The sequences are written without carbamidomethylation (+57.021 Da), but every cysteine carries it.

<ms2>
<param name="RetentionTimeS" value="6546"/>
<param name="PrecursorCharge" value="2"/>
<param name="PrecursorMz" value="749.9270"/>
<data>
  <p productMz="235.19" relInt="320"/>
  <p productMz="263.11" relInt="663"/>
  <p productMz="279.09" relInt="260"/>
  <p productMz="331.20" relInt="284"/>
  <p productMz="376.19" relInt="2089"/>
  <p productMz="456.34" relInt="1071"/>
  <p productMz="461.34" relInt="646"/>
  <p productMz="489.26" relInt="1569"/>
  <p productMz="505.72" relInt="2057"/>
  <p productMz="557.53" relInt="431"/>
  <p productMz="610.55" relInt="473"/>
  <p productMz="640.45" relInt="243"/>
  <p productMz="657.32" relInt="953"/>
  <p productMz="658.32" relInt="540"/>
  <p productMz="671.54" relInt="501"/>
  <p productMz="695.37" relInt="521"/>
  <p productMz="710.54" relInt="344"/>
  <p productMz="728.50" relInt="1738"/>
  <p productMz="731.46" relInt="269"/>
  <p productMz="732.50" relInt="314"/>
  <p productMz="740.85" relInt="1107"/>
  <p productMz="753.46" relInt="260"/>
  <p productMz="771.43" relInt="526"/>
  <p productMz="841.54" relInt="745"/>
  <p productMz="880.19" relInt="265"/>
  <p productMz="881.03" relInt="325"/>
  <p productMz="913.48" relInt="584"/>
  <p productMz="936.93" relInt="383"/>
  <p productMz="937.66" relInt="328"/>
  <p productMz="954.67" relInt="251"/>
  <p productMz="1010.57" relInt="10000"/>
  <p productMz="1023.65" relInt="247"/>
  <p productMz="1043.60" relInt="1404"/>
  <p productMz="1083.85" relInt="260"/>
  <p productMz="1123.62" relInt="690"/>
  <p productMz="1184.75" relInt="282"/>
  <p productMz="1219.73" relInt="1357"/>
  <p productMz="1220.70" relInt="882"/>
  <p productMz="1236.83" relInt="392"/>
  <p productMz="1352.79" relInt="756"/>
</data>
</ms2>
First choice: NSITELIGNTPIVK (99%)
Mods: none; Molecular formula: C66H115N17O22; Precursor mass error: -0.5 ppm; Intensity explained: 30%; Bond coverage: 8 of 13; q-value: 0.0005; Neutral mass: 1497.839 Da; Order not shown by the fragments: N1-I3, T4-E5, P11-V13
Fragment assignments: y4 = 456.34, y5 = 557.53, y6 = 671.54, y7 = 728.50, y8 = 841.54, y9 = 954.67, y11 = 1184.75, b7 = 771.43, b10 = 1043.60, b13 = 1352.79, y7-18 = 710.54, y9-17 = 937.66, b7-18 = 753.46, b11-17 = 1123.62, b12-17 = 1236.83, parent-18^2+ = 740.85

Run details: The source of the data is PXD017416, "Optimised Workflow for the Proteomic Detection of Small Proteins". The origin of the sample is Bacillus subtilis subsp. subtilis str. 168. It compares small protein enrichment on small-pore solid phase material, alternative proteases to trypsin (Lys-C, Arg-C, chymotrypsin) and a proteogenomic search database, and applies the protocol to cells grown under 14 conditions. Experimental condition: strain: 168 trp+; material: cells; extract: trypsin digest; method: LTQ Orbitrap Elite, CID. Digestion protease: trypsin. Fragmentation was done with CID. Fragment m/z values are accurate only to about 0.5.